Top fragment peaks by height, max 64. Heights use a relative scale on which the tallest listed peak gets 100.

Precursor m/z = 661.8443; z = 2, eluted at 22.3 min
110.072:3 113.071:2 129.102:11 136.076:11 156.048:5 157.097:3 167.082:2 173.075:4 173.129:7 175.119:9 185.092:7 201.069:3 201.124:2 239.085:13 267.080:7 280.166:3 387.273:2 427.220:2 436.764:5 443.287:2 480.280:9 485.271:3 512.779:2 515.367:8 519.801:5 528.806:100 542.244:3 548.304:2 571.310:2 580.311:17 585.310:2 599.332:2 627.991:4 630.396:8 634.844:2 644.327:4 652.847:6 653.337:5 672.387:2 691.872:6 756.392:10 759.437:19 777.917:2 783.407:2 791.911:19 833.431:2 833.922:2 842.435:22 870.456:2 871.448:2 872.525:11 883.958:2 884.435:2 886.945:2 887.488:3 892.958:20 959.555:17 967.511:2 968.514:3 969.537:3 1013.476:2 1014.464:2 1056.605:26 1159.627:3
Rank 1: YCPSIEDKIVR
Confidence: 99%
Also possible: n/a
Mods: none
Theoretical neutral mass: 1321.6700 Da
Precursor mass error: +3.0 ppm
Matched intensity: 63%
Cleavages seen: 9 of 10
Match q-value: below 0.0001
From protein: tRNA uridine 5-carboxymethylaminomethyl modification enzyme MnmG (mnmG, B2UQB0)
Position in protein: 299-309
Species: Akkermansia muciniphila
Neutral mass: 1321.674 Da
Order taken from the database: I9-V10
Peak assignments:
175.119,y1
387.273,y3
515.367,y4
630.396,y5
759.437,y6
872.525,y7
436.764,y7^2
959.555,y8
480.280,y8^2
1056.605,y9
528.806,y9^2
580.311,y10^2
267.080,b2
519.801,y9-H2O^2
571.310,y10-H2O^2
239.085,a2
157.097,internal PS-CO
167.082,internal PS-H2O
173.075,internal CP-CO
173.129,internal SI-CO
185.092,internal PS
201.069,internal CP
201.124,internal SI
427.220,internal PSIE
542.244,internal PSIED
136.076,imm. Y

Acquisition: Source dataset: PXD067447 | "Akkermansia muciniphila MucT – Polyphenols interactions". organism=Akkermansia muciniphila ATCC BAA-835. Sample conditions: strain: MucT (ATCC BAA-835); material: cells; medium: basal medium; treatment: vehicle control; time: 21 h. Proteins were cut into peptides with trypsin. Instrument: Orbitrap Exploris 480 (fragmentation by HCD).